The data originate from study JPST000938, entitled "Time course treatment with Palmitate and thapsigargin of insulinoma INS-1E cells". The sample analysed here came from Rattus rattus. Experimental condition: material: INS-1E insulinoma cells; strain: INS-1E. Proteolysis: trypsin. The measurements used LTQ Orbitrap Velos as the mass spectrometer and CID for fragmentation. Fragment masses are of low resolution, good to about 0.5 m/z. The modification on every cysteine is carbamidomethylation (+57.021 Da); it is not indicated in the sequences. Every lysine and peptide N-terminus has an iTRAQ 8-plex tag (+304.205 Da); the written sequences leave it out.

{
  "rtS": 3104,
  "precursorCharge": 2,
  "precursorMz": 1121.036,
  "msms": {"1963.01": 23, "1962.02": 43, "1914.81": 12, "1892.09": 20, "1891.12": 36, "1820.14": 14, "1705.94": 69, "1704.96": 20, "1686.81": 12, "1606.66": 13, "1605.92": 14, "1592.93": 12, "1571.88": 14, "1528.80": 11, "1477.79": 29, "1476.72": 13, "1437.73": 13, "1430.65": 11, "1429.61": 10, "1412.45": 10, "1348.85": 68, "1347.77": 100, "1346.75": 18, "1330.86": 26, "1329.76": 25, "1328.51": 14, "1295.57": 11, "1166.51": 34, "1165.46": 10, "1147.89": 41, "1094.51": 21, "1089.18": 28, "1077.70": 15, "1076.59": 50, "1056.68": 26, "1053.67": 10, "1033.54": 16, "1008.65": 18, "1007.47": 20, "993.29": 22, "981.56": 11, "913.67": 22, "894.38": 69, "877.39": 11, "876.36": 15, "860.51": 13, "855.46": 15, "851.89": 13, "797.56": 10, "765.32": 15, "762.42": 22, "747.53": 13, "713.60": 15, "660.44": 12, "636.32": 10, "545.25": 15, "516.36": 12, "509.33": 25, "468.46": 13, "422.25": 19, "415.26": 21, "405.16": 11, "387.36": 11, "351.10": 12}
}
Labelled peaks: 351.10: y_3 +AM(ox)N | 422.25: y_4 +A | 636.32: y_6 +VD | 765.32: y_7 +E | 894.38: y_8 +E | 1094.51: y_10 +TV | 1165.46: y_11 +A | 1328.51: y_12 +Y | 1429.61: y_13 +T | 1528.80: y_14 +V | 509.33: b_2 +GF | 913.67: b_6 | 1076.59: b_7 +Y | 1347.77: b_10 +ATV | 1476.72: b_11 +E | 1605.92: b_12 +E | 1704.96: b_13 +V | 1891.12: b_15 +DA | 1962.02: b_16 +A | 405.16: y_4-17 | 876.36: y_8-18 | 1329.76: b_10-18 | 1686.81: b_13-18 | 1077.70: b_7 13C | 1348.85: b_10 13C | 1430.65: y_13 13C | 1892.09: b_15 13C | 1963.01: b_16 13C
Possible identities:
* GFGFVTYATVEEVDAAM(ox)N (secure)
Modifications: oxidation on M17 | Formula: C93[13C]7H149N22[15N]O33S | Share of listed intensity explained: 52% | Bond coverage: 13 of 17 | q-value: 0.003 | Protein: Heterogeneous nuclear ribonucleoprotein A1 (Hnrnpa1, P04256) | Measured neutral mass: 2240.057 Da | Residues the ladder does not order: G1-F2, G3-F4, T9-V10, M17-N18